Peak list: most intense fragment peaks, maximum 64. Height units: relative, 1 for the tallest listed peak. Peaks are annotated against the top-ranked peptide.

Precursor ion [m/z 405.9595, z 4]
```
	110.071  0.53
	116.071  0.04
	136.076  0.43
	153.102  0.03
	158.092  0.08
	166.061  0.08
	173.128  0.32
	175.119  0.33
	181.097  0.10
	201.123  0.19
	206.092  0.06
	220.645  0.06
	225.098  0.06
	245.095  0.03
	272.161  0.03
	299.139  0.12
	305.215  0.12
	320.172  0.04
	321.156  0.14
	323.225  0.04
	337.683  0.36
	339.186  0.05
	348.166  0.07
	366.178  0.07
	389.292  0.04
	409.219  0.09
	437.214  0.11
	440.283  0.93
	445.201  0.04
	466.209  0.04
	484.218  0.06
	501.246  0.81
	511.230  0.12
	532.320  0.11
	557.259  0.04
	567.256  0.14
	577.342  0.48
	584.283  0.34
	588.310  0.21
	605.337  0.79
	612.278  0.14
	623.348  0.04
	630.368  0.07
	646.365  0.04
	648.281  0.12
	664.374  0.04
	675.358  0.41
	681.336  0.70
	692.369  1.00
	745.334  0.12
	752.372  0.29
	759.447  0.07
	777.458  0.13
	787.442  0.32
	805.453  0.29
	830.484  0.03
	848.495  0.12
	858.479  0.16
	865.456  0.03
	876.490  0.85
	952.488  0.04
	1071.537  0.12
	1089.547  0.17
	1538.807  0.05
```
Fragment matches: 175.119 = y1 +R, 501.246 = y3 +YY, 648.281 = y4 +M[+15.9949], 745.334 = y5 +P, 605.337 = b2 +[+304.2071]-YH, 692.369 = b3 +S, 805.453 = b4 +L, 876.490 = b5 +A, 158.092 = y1-NH3, 320.172 = y2-H2O, 321.156 = y2-NH3, 484.218 = y3-NH3, 584.283 = y4-CH4SO, 681.336 = y5-CH4SO, 752.372 = y6-CH4SO, 865.456 = y7-CH4SO, 952.488 = y8-CH4SO, 1089.547 = y9-CH4SO, 337.683 = b3-H2O²⁺, 787.442 = b4-H2O, 858.479 = b5-H2O, 440.283 = a1, 577.342 = a2, 664.374 = a3, 777.458 = a4, 848.495 = a5, 173.128 = internal-SL-CO, 201.123 = internal-SL, 225.098 = internal-HS, 245.095 = internal-PM[+15.9949], 272.161 = internal-SLA, 409.219 = internal-HSLA, 110.071 = imm. H, 136.076 = imm. Y, 305.215 = whole tag
Putative peptide: [+304.2071]-YHSLAPM[+15.9949]YYR
Estimated confidence: very strong
Elemental formula: C69[13C]7H110N16[15N]2O19S | Theoretical neutral mass: 1619.8091 Da | Bonds covered: 7 of 9 | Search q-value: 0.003 | Observed mass: 1619.809 Da | Order not shown by the fragments: Y1-H2

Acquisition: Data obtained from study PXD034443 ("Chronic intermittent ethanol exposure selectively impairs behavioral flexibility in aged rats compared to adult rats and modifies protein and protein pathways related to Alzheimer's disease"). The sample originates from Rattus norvegicus. Experimental condition: material: hippocampus; time: young adult (8 weeks old at start); tmt mix: ethanol gavage and water gavage rats; fraction: 10. The enzyme used for digestion was trypsin. Mass spectrometer: Q Exactive HF.